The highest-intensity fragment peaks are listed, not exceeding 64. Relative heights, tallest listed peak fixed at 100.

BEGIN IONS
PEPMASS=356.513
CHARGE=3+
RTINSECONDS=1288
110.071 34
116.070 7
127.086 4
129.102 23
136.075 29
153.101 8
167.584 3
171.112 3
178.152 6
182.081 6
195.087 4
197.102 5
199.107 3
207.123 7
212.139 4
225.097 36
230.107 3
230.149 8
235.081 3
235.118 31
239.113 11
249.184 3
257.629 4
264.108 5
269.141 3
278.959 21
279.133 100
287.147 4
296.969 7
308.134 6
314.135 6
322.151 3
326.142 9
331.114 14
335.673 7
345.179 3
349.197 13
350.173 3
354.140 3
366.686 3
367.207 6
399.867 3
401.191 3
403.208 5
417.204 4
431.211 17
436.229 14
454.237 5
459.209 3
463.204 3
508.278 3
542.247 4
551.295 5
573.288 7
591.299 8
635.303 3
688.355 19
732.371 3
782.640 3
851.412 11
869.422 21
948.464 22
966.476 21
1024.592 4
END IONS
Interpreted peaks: 110.071 -> Imm-H | 136.075 -> Imm-Y | 171.112 -> a2 | 182.081 -> y1 | 197.102 -> internal-HS-CO | 199.107 -> b2 | 207.123 -> internal-PH-CO | 212.139 -> internal-TK-H2O | 225.097 -> internal-HS | 230.149 -> internal-TK | 235.118 -> internal-PH | 239.113 -> internal-HT | 279.133 -> y2 | 308.134 -> internal-SHT-H2O | 322.151 -> b6-H2O^2 | 326.142 -> internal-SHT | 349.197 -> internal-HTK-H2O | 366.686 -> y6^2 | 367.207 -> internal-HTK | 454.237 -> internal-SHTK | 459.209 -> internal-PHSH | 463.204 -> internal-HSHT | 508.278 -> y4 | 542.247 -> b5-H2O | 688.355 -> internal-PHSHTK | 732.371 -> y6 | 851.412 -> y7-H2O | 869.422 -> y7 | 948.464 -> y8-H2O | 966.476 -> y8
Peptide call: TPHSHTKPY, almost certain, 99%
Modifications: none | Protein match: Large ribosomal subunit protein eL18 (RPL18, Q07020) | Neutral mass: 1066.517 Da | Stretches of unproven order: S4-H5, T6-K7

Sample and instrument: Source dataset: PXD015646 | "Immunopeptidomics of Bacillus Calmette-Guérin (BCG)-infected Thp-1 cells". Conditions of this sample: organism: Homo sapiens infected with Mycobacterium bovis BCG; strain: THP-1; material: macrophage-like cells (PMA-differentiated); treatment: infection with BCG-GFP; extract: HLA class I-bound peptides (W6/32 immunoprecipitation); fraction: pooled odd HPLC fractions. Data were acquired on peptides that had not been treated with a protease. Mass spectrometer used: Orbitrap Fusion Lumos.